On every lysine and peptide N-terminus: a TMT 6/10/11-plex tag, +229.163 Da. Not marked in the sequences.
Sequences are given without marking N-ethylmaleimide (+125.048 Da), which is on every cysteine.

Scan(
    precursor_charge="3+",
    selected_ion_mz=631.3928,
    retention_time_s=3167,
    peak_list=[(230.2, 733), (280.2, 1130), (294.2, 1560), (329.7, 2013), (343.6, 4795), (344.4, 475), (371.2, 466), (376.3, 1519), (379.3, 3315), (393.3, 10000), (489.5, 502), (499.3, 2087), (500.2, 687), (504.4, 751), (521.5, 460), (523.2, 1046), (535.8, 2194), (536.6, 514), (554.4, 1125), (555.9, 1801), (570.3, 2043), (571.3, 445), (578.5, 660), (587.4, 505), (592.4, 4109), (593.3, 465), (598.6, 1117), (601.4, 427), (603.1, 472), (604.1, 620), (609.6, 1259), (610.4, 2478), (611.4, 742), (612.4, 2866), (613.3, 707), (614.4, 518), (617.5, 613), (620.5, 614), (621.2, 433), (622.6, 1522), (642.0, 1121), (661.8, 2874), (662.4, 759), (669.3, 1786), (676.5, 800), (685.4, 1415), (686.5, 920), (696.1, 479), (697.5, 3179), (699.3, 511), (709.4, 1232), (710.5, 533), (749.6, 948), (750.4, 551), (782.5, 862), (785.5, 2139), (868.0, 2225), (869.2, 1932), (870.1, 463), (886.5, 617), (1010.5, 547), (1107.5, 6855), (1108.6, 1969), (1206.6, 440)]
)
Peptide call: KVVPCLVAPVAGR - 99%
Chemical formula: C81[13C]8H152N20[15N]2O20S | Theoretical neutral mass: 1891.1483 Da | Precursor error: +4.4 ppm | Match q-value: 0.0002 | Species: Mus musculus
Fragment ions: 393.3 b3++; 1107.5 y10+; 343.6 b2++; 697.5 b8++; 661.8 b7++; 612.4 b6++; 785.5 b3+; 499.3 y5+; 570.3 y6+; 1108.6 y10+ iso1; 555.9 b5++; 669.3 y7+; 294.2 b1++; 554.4 y10++; 782.5 y8+; 500.2 y5+ iso1; 1010.5 y9+; 587.4 b1+; 571.3 y6+ iso1; 1206.6 y11+

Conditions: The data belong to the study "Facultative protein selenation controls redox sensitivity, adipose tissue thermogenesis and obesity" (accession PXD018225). Taxonomy: Mus musculus. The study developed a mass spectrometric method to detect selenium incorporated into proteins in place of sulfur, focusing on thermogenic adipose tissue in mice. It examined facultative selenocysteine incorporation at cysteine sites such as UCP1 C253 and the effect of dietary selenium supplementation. Protease for the digest: trypsin. Recorded with CID fragmentation (instrument: LTQ Orbitrap Velos). Fragment masses are of low resolution, good to about 0.5 m/z.